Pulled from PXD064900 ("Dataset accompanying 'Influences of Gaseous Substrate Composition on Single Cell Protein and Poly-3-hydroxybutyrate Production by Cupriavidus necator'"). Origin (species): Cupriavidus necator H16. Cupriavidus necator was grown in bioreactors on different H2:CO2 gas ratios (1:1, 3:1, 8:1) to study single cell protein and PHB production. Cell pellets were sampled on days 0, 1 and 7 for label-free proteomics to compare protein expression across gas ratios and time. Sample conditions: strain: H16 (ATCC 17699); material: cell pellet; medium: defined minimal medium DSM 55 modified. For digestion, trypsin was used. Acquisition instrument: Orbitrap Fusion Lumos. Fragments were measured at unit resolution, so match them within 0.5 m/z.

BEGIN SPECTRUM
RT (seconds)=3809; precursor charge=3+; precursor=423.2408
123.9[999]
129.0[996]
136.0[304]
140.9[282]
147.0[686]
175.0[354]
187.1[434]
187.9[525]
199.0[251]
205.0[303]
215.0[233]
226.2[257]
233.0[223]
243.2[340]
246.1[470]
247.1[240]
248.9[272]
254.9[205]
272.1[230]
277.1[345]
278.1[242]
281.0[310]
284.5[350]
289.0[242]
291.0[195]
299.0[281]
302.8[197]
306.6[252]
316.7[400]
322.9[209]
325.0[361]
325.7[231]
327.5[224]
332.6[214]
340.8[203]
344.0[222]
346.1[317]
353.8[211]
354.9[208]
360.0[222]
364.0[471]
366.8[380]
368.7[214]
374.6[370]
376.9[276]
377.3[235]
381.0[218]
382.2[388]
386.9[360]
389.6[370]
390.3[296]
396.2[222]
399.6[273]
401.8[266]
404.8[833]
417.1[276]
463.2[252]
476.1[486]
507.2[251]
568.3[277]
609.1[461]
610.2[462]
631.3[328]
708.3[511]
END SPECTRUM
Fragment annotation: {"y(1) +K": 147.0, "y(2) +V": 246.1, "y(5) +SYL": 609.1, "y(6) +V": 708.3, "y(8)++ +NK": 476.1, "b(2) +GM[Oxidation]": 205.0, "b(5)++ +INK": 281.0, "y(1)-H2O": 129.0, "Y immonium": 136.0}
Suggested sequence: GM[Oxidation]INKVSYLVK
ID confidence: 90%
Calculated monoisotopic mass: 1266.7006 Da
Error: -0.0 ppm
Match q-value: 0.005
Protein match: Large ribosomal subunit protein uL30 (rpmD, Q0K637)
Taxon: Cupriavidus necator
Neutral mass: 1266.701 Da
Order taken from the database: G1-M2, N4-K5, S7-L9